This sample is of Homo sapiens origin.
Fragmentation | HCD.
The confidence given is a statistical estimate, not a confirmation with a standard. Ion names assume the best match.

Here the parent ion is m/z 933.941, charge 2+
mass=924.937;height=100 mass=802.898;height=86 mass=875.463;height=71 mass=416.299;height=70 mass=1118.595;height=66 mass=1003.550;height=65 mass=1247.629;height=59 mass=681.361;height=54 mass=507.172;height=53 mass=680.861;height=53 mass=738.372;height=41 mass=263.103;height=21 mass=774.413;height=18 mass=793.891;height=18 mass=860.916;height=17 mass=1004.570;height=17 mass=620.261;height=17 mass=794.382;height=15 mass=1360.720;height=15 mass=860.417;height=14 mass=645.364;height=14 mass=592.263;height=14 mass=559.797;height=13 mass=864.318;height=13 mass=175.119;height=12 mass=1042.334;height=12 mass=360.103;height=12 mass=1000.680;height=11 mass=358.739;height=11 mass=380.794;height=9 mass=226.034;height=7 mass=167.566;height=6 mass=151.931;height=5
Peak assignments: 924.937 p-H2O++; 802.898 y13++; 875.463 y7+; 416.299 y3+; 1118.595 y9+; 1003.550 y8+; 1247.629 y10+; 681.361 y11++ M+1; 507.172 b4+; 680.861 y11++; 738.372 y12++; 263.103 b2+; 774.413 y6+; 793.891 y13-H2O++; 860.916 y14++ M+1; 620.261 b5+; 794.382 y13-NH3++; 1360.720 y11+; 860.417 y14++; 645.364 y5+; 592.263 a5+; 559.797 y9++; 864.318 b7+; 175.119 y1+; 360.103 internal-DED
Assignment: FDEDLEDKTENDKIR
Probability: 99%
Matched intensity: 92% | Bond coverage: 12 of 14 | Protein match: Neuronal-specific septin-3 (SEPTIN3, Q9UH03) | Neutral mass: 1865.867 Da